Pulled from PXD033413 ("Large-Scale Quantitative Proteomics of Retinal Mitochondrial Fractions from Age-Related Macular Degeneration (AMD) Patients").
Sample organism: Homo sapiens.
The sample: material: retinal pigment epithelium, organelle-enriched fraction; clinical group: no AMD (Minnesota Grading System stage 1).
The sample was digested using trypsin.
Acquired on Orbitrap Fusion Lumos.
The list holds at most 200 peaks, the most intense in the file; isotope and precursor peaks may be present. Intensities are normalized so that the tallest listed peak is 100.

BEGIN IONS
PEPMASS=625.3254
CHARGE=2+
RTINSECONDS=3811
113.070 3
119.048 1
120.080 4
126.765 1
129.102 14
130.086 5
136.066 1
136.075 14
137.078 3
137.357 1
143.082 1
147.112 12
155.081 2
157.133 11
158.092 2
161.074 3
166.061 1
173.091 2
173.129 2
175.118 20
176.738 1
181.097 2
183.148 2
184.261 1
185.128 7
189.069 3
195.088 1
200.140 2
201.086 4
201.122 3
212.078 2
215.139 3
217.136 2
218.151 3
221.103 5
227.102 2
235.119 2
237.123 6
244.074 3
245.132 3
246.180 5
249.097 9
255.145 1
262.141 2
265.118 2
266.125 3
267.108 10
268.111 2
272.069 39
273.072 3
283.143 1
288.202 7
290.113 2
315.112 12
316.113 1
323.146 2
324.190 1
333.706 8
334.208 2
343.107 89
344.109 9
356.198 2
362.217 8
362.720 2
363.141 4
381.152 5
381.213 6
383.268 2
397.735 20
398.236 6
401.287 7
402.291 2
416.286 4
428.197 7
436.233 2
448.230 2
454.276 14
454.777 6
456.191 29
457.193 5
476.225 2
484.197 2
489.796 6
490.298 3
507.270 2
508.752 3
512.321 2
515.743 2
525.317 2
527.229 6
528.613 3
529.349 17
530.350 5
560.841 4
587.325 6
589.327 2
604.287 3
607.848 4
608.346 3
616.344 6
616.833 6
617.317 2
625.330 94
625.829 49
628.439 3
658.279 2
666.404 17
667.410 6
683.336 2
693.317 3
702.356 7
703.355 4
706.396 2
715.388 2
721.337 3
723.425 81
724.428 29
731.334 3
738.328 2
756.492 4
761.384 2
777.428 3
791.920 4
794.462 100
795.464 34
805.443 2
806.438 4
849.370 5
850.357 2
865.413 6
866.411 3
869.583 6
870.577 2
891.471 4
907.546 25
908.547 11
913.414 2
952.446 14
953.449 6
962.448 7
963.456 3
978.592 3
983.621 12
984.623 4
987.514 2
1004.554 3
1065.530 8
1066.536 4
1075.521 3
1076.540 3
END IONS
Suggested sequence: C(pyrocam)GAALAGHQLIR, moderate, 75%
Observed mass: 1248.636 Da
Identified fragments:
y7	794.462
precursor^2	625.330
b4	343.107
y6	723.425
precursor^2+i	625.829
b3	272.069
y7+i	795.464
y6+i	724.428
b5	456.191
y8	907.546
y7^2	397.735
y1	175.118
y5	666.404
y4	529.349
y8^2	454.276
a4	315.112
AL-28 internal	157.133
y8+i	908.547
b4+i	344.109
y6^2	362.217
b10	962.448
a5	428.197
AL internal	185.128
y3	401.287
y2	288.202
y8^2+i	454.777
y7^2+i	398.236
b6	527.229
y9^2	489.796
y5+i	667.410
b9	849.370
y4+i	530.350
b5+i	457.193
a3	244.074
y9	978.592
y9^2+i	490.298
b3+i	273.072
HQ internal	266.125
b10+i	963.456
y3+i	402.291
y6^2+i	362.720
y4-17	512.321
y10^2	525.317
y6-17	706.396
GHQ internal	323.146
y1-17	158.092
GHQL internal	436.233
GH internal	195.088
AA internal	143.082
a4+i	316.113